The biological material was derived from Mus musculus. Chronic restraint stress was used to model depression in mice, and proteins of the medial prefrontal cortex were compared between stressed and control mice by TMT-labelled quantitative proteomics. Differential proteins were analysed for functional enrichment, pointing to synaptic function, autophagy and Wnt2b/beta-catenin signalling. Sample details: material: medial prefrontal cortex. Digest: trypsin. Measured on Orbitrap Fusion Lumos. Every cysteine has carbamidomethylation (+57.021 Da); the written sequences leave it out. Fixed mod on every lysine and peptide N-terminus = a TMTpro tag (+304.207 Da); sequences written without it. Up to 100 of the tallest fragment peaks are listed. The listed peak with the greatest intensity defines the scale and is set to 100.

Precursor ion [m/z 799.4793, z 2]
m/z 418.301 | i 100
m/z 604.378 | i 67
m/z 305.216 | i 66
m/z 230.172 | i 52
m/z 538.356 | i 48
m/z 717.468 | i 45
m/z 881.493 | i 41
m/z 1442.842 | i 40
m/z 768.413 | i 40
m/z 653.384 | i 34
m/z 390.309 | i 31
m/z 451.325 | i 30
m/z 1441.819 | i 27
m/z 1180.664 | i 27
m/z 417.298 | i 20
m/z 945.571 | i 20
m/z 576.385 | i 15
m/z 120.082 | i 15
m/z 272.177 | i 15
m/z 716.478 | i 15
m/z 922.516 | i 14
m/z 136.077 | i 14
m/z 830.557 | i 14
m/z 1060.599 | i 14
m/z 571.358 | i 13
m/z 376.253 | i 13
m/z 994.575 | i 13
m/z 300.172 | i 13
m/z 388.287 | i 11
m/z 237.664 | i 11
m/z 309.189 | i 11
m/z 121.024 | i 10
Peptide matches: {"LWLLDDSK": "confident"}
Chemical formula: C62[13C]14H122N12[15N]4O20
Theoretical neutral mass: 1596.9372 Da
Error: +4.3 ppm
Bonds covered: 7 of 7
Order not fixed by the main ion series: none
Peak labels: 272.177 WL-CO internal | 300.172 WL internal | 305.216 tag ion | 390.309 a1 | 418.301 b1 | 451.325 y1 | 538.356 y2 | 576.385 a2 | 604.378 b2 | 653.384 y3 | 717.468 b3 | 768.413 y4 | 830.557 b4 | 881.493 y5 | 945.571 b5 | 994.575 y6 | 1060.599 b6 | 1180.664 y7